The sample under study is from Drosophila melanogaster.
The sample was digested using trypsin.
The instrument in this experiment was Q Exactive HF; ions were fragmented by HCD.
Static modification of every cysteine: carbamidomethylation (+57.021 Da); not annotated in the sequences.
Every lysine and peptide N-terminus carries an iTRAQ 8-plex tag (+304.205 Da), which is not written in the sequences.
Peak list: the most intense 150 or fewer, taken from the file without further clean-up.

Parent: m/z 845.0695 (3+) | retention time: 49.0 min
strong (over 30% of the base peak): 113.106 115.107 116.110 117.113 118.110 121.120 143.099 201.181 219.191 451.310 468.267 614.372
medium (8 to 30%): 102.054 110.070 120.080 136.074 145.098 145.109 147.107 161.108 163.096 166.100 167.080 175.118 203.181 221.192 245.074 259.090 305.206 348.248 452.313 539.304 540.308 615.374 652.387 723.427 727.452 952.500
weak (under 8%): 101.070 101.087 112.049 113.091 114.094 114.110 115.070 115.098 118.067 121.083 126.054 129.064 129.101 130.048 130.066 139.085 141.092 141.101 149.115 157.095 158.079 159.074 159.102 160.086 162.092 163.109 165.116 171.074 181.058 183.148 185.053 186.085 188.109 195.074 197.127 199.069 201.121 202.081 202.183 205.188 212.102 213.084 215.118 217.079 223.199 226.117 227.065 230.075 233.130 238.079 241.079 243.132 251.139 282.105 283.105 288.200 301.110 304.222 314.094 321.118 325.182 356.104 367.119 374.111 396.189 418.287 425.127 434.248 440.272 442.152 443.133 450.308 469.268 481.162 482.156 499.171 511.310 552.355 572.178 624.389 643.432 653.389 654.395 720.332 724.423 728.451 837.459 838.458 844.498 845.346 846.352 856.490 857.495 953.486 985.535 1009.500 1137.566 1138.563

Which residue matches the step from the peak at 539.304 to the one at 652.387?
Taking the difference yields 113.083, in agreement with leucine or isoleucine (L/I), residue mass 113.084.

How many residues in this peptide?
It contains 16 residues.

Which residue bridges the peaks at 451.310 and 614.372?
The peaks are 163.062 apart, matching tyrosine (Y) with residue mass 163.063.

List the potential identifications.
YALANDGQS[+79.9663]EDEELYK
P(correct): 0.99

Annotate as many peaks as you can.
101.070 imm Q, 102.054 imm E, 113.106 reporter ion, 114.110 reporter ion, 115.107 reporter ion, 116.110 reporter ion, 117.113 reporter ion, 118.110 reporter ion, 121.120 reporter ion, 136.074 imm Y, 301.110 internal AND, 305.206 tag ion, 356.104 internal EDE-H2O, 374.111 internal EDE, 440.272 a1, 451.310 y1, 452.313 y1 isotope, 468.267 b1, 469.268 b1 isotope, 511.310 a2, 539.304 b2, 540.308 b2 isotope, 614.372 y2, 615.374 y2 isotope, 624.389 a3, 652.387 b3, 653.389 b3 isotope, 654.395 b3 2nd isotope, 723.427 b4, 727.452 y3, 728.451 y3 isotope, 837.459 b5, 838.458 b5 isotope, 856.490 y4, 857.495 y4 isotope, 985.535 y5, 1009.500 b7, 1137.566 b8, 1138.563 b8 isotope